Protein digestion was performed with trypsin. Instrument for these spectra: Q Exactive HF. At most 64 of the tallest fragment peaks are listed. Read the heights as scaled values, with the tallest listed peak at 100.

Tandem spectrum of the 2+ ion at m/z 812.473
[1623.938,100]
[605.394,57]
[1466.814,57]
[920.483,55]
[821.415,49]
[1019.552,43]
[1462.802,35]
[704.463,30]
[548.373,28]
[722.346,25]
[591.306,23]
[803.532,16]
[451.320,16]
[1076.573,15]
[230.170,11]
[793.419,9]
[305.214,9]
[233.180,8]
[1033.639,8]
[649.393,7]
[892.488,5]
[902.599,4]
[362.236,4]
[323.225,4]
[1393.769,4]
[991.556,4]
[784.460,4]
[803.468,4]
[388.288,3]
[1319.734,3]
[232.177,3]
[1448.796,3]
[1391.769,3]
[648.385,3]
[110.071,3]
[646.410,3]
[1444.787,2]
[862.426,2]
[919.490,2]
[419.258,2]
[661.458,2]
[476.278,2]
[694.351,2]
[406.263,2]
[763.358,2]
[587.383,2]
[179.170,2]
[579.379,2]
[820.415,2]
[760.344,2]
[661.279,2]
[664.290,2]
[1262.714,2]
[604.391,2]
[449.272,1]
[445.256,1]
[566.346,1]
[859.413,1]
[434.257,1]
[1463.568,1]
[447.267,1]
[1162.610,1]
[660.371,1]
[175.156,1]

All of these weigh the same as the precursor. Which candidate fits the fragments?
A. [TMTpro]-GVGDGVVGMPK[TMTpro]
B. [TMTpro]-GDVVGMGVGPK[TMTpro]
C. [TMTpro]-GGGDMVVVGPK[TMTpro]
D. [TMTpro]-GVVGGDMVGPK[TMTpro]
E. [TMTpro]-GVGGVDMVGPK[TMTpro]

Answer: C ([TMTpro]-GGGDMVVVGPK[TMTpro]). How many b and y ions match? 5 for A, 9 for B, 17 for C, 9 for D and 9 for E.

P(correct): 99%
Explained peaks: y1 = 451.320 | y2 = 548.373 | y3 = 605.394 | y4 = 704.463 | y5 = 803.532 | y6 = 902.599 | y7 = 1033.639 | y10 = 1262.714 | b1 = 362.236 | b2 = 419.258 | b3 = 476.278 | b4 = 591.306 | b5 = 722.346 | b6 = 821.415 | b7 = 920.483 | b8 = 1019.552 | b9 = 1076.573 | y3-H2O = 587.383 | a5 = 694.351 | a6 = 793.419 | a7 = 892.488 | a8 = 991.556 | precursor-H2O++ = 803.468 | precursor = 1623.938 | cleaved tag = 305.214